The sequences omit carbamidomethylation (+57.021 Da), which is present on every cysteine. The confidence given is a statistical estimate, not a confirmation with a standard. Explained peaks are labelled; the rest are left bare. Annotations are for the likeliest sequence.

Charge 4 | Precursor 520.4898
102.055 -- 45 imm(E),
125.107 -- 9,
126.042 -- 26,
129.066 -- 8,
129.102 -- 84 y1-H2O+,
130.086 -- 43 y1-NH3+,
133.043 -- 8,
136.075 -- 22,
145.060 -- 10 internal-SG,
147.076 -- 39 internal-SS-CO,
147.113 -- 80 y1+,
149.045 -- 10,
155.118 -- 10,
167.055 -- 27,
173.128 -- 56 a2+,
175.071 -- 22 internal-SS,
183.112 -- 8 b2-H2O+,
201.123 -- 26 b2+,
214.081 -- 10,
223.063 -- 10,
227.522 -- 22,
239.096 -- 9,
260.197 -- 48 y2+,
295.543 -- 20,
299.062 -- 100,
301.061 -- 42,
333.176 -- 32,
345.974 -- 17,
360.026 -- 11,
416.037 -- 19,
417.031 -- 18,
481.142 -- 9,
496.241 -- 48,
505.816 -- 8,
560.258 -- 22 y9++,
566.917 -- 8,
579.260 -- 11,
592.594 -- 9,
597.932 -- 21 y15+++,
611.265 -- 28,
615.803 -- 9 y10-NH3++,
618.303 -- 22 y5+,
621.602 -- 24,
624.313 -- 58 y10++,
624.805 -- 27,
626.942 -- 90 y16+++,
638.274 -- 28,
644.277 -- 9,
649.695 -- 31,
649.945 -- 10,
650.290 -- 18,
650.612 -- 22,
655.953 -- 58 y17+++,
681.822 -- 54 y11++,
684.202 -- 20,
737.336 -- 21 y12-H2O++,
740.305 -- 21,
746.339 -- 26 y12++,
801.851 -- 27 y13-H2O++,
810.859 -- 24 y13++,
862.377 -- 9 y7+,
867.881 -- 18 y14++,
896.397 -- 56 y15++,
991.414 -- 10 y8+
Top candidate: LSSGNEEN[+0.9840]KKEEDNDEIK, 98%
Calculated mass: 2077.9288 Da
Matched intensity: 56%
Protein: Cysteine and histidine-rich domain-containing protein 1 (CHORDC1, Q9UHD1)
Location: 135-152

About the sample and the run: The sample derives from Homo sapiens. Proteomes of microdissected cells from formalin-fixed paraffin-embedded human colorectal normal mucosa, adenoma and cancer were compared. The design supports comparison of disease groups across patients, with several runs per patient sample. Recorded for this sample: material: colorectal tissue, microdissected cells (FFPE); clinical group: adenoma. Digestion was done with trypsin. For these spectra the fragmentation method was HCD.